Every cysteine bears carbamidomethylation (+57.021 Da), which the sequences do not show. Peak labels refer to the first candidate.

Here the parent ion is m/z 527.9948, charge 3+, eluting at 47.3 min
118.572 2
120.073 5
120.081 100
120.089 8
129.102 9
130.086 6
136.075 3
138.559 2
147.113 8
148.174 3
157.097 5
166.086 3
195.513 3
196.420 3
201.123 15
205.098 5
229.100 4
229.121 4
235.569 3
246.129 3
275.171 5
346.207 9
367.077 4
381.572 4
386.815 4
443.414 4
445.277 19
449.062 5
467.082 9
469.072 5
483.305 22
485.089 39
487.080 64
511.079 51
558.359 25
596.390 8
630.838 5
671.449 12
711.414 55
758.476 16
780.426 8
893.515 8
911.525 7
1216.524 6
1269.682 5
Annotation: 129.102 is y(1)-H2O, 130.086 is y(1)-NH3, 147.113 is y(1), 201.123 is y(2)-NH3, 275.171 is y(3), 346.207 is y(4), 445.277 is y(5), 483.305 is b(4), 558.359 is y(6), 596.390 is b(5), 671.449 is y(7), 711.414 is b(6), 758.476 is y(8), 893.515 is b(8)-H2O, 911.525 is b(8)
Putative IDs:
1. (carb)-RVIALDLSLLVAGAK (confidence 0.80)
2. other (confidence 0.20)

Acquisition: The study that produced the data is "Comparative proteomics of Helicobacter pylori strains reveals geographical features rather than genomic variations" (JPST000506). Recorded for this sample: organism: Helicobacter pylori. For digestion, trypsin was used.